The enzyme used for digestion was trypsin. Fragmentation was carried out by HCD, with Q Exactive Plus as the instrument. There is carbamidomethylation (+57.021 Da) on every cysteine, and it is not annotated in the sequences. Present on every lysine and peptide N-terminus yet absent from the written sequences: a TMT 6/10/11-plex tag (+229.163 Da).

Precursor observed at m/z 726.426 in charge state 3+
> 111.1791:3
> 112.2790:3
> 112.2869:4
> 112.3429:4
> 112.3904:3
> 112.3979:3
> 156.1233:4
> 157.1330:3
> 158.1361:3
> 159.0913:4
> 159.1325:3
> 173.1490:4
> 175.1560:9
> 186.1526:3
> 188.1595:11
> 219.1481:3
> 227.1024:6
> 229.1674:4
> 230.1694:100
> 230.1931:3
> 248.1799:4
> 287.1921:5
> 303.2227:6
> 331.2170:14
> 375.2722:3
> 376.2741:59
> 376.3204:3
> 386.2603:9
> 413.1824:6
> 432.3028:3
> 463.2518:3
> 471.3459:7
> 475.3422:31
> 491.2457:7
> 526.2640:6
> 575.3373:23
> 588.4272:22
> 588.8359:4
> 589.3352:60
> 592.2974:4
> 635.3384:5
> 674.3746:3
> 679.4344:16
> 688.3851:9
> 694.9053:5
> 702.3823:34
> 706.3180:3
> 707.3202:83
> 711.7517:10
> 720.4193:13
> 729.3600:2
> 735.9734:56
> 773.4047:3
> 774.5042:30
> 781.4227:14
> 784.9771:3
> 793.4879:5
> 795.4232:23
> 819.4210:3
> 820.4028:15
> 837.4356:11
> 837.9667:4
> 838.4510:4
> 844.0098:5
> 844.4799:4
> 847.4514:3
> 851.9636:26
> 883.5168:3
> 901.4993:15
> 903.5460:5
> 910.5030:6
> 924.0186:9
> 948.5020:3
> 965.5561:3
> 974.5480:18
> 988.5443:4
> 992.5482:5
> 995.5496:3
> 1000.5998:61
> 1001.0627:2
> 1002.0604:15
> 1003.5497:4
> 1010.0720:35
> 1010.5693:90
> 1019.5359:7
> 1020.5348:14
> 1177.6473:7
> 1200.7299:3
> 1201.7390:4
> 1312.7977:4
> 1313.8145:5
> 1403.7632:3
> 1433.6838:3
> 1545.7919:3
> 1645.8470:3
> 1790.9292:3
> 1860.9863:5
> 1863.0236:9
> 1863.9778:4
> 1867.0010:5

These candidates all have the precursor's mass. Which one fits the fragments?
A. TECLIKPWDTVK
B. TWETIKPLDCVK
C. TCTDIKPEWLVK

Answer: C, TCTDIKPEWLVK.

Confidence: confident, 99%
Peak assignments: W immonium (159.0913), PE internal (227.1024), cleaved tag (230.1694), a1 (303.2227), b1 (331.2170), y1 (376.2741), PEW internal (413.1824), a2 (463.2518), IK internal (471.3459), y2 (475.3422), b2 (491.2457), PEWL internal (526.2640), y3 (588.4272), b6^2 (589.3352), b3 (592.2974), y7^2 (679.4344), b8^2 (702.3823), b4 (707.3202), p-18^3 (720.4193), y8^2 (735.9734), y4 (774.5042), y9-17^2 (784.9771), y9^2 (793.4879), b9^2 (795.4232), b5 (820.4028), y10^2 (844.0098), b10^2 (851.9636), b11^2 (901.4993), y5 (903.5460), y11^2 (924.0186), y6 (1000.5998), b8 (1403.7632)